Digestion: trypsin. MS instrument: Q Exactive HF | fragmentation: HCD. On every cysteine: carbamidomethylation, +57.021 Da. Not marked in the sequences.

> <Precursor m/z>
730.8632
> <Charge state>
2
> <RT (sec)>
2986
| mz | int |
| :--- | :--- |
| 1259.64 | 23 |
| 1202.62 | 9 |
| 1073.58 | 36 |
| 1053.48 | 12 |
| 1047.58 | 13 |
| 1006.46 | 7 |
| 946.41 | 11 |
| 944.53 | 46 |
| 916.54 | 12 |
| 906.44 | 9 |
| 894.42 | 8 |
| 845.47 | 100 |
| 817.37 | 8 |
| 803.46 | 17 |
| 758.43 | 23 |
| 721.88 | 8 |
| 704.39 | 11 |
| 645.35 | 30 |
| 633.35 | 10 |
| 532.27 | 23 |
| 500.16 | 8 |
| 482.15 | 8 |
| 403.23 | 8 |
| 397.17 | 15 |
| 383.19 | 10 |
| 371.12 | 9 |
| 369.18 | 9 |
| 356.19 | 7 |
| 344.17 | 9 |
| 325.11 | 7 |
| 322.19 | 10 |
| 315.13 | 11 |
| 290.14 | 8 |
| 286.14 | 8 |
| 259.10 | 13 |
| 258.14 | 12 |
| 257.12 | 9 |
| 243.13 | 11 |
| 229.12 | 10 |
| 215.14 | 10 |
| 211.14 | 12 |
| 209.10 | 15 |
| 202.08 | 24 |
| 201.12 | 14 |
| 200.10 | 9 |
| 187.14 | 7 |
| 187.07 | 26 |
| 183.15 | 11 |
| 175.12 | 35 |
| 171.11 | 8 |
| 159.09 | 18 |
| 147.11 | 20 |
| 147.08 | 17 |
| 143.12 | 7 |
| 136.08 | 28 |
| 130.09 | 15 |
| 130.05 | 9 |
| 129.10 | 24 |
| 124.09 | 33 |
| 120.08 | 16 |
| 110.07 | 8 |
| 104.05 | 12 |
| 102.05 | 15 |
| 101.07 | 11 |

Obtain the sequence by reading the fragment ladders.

Precursor m/z = 730.8632, charge = 2+, neutral mass = 1459.712 Da.

y series (read from the C-terminus; start 19.018, water plus a proton):
y1 175.12: +156.10 = R
y2 290.14: +115.02 = D
y3 403.23: +113.09 = L/I
y4 532.27: +129.04 = E
y5 645.35: +113.08 = L/I
y6 758.43: +113.08 = L/I
y7 845.47: +87.04 = S
y8 944.53: +99.06 = V
y9 1073.58: +129.05 = E
y10 1202.62: +129.04 = E
y11 1259.64: +57.02 = G
Mass difference, last y ion to MH+: 201.08 = a gap (could be N + S, in either order)

b ladder from the N-terminus, baseline proton = 1.007:
b2 202.08: +201.07 = a gap (could be N + S, in either order)
b3 259.10: +57.02 = G

Result: <gap 201.07>GEEVSLLELDR, incomplete where a mass is shown. Read L as L or I.

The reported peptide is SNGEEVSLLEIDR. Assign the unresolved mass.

SN weighs 201.075, for the gap of 201.07.
Calculated mass 1459.715 Da; observed 1459.712 Da.

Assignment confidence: very strong
Matched peaks: 102.05 imm(E), 175.12 y1, 202.08 b2, 259.10 b3, 290.14 y2, 371.12 b4-NH3, 403.23 y3, 500.16 b5-NH3, 532.27 y4, 645.35 y5, 758.43 y6, 845.47 y7, 944.53 y8, 1073.58 y9, 1202.62 y10, 1259.64 y11